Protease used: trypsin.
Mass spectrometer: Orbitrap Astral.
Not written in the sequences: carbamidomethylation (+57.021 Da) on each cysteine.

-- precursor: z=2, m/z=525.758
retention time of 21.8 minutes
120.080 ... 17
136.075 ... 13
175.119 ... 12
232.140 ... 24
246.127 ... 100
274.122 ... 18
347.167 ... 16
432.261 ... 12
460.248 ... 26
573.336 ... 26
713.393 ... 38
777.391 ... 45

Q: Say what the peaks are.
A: y1 +R = 175.12, y2 +G = 232.14, y3 +D = 347.17, y4 +I = 460.25, y5 +L = 573.34, y7 +GM[+15.9949] = 777.39, b2 +CL = 274.12, y7-CH4SO = 713.39, a2 = 246.13

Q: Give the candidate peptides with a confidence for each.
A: CLGM[+15.9949]LIDGR
Probability correct: 0.85
Runners-up: CLGM[+15.9949]LLDGR, probability 0.15

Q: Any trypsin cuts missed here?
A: Missed cleavages: none.

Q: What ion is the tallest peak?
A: Assignment for m/z 246.127: a2, i.e. the first 2 residues (CL), charge 1+, minus CO.